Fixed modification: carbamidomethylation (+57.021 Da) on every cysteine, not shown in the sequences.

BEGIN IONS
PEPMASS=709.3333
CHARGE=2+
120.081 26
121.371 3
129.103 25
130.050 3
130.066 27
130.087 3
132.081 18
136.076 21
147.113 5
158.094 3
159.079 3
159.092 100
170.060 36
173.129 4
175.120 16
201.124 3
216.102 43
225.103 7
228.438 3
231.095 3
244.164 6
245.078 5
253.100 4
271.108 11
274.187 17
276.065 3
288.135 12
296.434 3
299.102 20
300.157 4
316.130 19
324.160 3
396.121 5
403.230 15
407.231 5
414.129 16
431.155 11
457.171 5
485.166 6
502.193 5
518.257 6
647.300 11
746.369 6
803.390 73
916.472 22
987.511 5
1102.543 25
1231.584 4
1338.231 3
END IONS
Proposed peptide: WEDALGVEDEVR (0.99)
Formula: C61H92N16O23; Theoretical neutral mass: 1416.6521 Da; Error: -0.1 ppm; Species: Sordaria macrospora
Peak assignments:
| m/z | ion |
|---|---|
| 158.094 | y1-NH3 |
| 159.092 | W immonium |
| 175.120 | y1 |
| 245.078 | ED internal |
| 274.187 | y2 |
| 288.135 | a2 |
| 300.157 | DAL internal |
| 316.130 | b2 |
| 403.230 | y3 |
| 431.155 | b3 |
| 502.193 | b4 |
| 518.257 | y4 |
| 647.300 | y5 |
| 746.369 | y6 |
| 803.390 | y7 |
| 916.472 | y8 |
| 987.511 | y9 |
| 1102.543 | y10 |
| 1231.584 | y11 |

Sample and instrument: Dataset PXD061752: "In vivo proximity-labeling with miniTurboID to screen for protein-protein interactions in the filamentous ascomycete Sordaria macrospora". The material is from Sordaria macrospora. Conditions of this sample: material: mycelium, biotin affinity-enriched proteins; medium: Biomalt maize medium. The peptides come from proteins digested with trypsin. The spectra were recorded on Q Exactive HF. Charge deconvolution was applied to those fragments whose charge was readable.